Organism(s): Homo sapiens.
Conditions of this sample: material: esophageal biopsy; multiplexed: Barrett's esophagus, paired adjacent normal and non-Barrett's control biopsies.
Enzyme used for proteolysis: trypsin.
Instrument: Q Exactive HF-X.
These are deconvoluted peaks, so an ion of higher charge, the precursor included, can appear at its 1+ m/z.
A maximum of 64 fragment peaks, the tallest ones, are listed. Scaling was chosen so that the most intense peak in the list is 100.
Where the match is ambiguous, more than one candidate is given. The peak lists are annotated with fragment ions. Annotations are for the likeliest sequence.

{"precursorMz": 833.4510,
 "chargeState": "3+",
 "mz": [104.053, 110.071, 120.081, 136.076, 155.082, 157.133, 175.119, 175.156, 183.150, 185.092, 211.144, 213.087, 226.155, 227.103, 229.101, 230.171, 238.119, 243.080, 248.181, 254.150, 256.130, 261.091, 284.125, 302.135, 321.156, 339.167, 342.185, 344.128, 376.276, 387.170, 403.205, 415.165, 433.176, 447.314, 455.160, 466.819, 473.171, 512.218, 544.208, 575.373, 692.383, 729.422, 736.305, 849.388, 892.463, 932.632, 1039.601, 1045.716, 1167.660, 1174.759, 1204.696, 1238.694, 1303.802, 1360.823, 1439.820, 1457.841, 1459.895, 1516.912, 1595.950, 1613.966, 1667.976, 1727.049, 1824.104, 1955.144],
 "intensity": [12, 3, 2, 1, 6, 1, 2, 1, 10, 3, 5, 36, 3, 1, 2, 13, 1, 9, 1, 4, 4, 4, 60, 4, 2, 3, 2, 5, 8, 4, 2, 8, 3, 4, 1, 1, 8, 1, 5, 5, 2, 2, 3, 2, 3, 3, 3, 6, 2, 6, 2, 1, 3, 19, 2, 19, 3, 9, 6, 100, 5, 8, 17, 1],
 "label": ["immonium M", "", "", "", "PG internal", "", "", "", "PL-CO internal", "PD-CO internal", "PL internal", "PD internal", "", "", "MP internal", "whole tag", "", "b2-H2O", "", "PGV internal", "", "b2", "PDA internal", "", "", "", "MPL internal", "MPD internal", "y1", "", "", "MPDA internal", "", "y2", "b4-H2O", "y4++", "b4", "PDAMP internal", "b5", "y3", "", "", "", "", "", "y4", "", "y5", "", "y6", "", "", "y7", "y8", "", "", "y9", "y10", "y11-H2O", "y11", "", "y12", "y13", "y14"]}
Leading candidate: (ac)-SMPDAMPLPGVGEELK(tmt)QAK(tmt)
Conf.: high, 99%
Lower-ranked matches: none
Molecular formula: C104[13C]8H186N24[15N]2O33S2
Calculated monoisotopic mass: 2497.3326 Da
Mass error: -0.6 ppm
From protein: S-adenosylhomocysteine hydrolase-like protein 1 (AHCYL1, O43865)
Neutral mass: 2497.331 Da
Order not fixed by the main ion series: S1-M2, P3-D4